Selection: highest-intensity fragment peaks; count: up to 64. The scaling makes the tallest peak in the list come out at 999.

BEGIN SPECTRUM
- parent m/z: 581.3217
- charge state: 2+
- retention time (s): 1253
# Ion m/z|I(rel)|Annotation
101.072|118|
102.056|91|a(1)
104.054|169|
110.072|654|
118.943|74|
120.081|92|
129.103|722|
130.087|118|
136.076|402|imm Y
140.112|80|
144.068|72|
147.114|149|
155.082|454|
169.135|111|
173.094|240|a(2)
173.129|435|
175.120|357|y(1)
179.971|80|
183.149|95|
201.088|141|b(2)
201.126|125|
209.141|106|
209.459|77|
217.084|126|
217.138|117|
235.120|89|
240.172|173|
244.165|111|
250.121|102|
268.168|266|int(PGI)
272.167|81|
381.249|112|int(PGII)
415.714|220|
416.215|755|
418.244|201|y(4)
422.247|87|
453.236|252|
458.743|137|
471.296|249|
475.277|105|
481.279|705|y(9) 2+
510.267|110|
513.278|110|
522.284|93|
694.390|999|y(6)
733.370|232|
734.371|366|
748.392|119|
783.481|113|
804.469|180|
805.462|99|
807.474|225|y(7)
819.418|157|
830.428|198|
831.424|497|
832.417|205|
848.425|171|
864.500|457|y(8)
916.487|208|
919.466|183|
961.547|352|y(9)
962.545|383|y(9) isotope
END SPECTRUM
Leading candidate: EAPGIIYAATR
Estimated probability: 0.99
Modified residues: none
Precursor error: +8.5 ppm
Share of listed intensity explained: 34%
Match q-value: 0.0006
Protein match: DNA helicase RecQ (DEACI_1288, A0A8S0Y2C7)
Residues: 230-240
Protein's organism: Acididesulfobacillus acetoxydans
Precursor neutral mass: 1160.629 Da

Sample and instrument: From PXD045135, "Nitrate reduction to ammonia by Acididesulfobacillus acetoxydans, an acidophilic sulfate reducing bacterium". Taxonomy: Acididesulfobacillus acetoxydans. Sample details: strain: DSM 29876; material: cells; medium: anoxic basal medium with glycerol and yeast extract; time: mid-exponential phase; treatment: nitrate as electron acceptor (20 mM nitrate). Protein cleavage by trypsin. Tandem mass spectra were obtained on Orbitrap Exploris 480 by means of HCD fragmentation.